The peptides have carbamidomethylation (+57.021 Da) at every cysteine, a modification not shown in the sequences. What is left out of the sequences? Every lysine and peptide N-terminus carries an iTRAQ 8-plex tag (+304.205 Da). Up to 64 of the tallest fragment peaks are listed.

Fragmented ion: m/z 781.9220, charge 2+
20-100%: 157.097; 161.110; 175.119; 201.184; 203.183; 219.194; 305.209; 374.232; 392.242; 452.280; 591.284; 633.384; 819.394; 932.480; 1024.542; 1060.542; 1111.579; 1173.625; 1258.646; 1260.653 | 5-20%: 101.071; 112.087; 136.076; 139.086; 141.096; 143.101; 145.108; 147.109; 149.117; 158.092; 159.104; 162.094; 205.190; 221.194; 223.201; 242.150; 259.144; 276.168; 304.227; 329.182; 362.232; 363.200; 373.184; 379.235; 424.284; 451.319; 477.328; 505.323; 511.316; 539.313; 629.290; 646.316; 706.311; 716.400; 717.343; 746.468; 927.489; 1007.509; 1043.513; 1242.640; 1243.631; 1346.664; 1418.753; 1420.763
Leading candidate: FSPPLAPGESTR, almost certain
Chemical formula: C63[13C]7H111N18[15N]O21; Mass error: -7.2 ppm; Share of listed intensity explained: 22%; Protein: Bifunctional trehalose-6-phosphate synthase (TPS2, B7G836); Neutral mass: 1561.829 Da; Stretches of unproven order: P4-A6, P7-E9
Interpreted peaks:
ion	m/z
immonium R-NH3	112.09
y1-NH3	158.09
y1	175.12
y2	276.17
y3	363.20
internal-PPLA	379.24
a1	424.28
b1	452.28
a2	511.32
b2	539.31
y6-NH3	629.29
y6	646.32
y9	927.49
y10-NH3	1007.51
y10	1024.54
y11	1111.58

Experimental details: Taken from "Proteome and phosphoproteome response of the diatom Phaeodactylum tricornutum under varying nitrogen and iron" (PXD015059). Sampled organism(s): Phaeodactylum tricornutum. Experimental condition: material: cells. Peptides were generated by digestion with trypsin. These spectra were measured on LTQ Orbitrap Velos.